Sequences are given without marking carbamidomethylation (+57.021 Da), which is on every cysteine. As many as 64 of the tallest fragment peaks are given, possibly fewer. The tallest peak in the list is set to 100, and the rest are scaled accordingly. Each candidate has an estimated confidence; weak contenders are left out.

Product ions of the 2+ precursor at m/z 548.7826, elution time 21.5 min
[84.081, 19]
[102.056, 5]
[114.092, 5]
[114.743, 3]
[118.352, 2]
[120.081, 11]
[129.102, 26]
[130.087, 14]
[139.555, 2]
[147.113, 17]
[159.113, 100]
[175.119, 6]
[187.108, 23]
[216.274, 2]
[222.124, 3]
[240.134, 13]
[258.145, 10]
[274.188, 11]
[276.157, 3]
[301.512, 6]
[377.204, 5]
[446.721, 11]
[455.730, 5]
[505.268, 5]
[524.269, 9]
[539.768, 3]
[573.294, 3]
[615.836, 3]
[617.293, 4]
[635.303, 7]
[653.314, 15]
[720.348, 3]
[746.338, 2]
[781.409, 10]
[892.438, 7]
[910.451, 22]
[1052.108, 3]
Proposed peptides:
* SVEKEFTEK	99%
Mods: none
Mass error: +5.3 ppm
Explained intensity: 82%
Bond coverage: 8 of 8
Order taken from the database: none
Explained peaks:
[84.081, 19] = immonium K-NH3
[102.056, 5] = immonium E
[114.092, 5] = unknown
[114.743, 3] = unknown
[118.352, 2] = unknown
[120.081, 11] = immonium F
[129.102, 26] = y1-H2O+
[130.087, 14] = y1-NH3+
[139.555, 2] = unknown
[147.113, 17] = y1+
[159.113, 100] = a2+
[175.119, 6] = unknown
[187.108, 23] = b2+
[216.274, 2] = unknown
[222.124, 3] = unknown
[240.134, 13] = unknown
[258.145, 10] = y2-H2O+
[274.188, 11] = unknown
[276.157, 3] = y2+
[301.512, 6] = unknown
[377.204, 5] = y3+
[446.721, 11] = y7-H2O++
[455.730, 5] = y7++
[505.268, 5] = y8++
[524.269, 9] = y4+
[539.768, 3] = unknown
[573.294, 3] = b5+
[615.836, 3] = unknown
[617.293, 4] = unknown
[635.303, 7] = y5-H2O+
[653.314, 15] = y5+
[720.348, 3] = unknown
[746.338, 2] = unknown
[781.409, 10] = y6+
[892.438, 7] = y7-H2O+
[910.451, 22] = y7+
[1052.108, 3] = unknown

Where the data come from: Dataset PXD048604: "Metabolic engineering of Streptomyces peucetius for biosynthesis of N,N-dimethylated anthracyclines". Organism(s): Streptomyces peucetius subsp. caesius. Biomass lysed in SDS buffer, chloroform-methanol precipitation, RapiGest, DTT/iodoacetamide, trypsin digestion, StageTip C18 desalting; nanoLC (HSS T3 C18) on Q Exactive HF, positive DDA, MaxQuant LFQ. Protease: trypsin. Fragmentation was carried out by HCD, with Q Exactive HF as the instrument.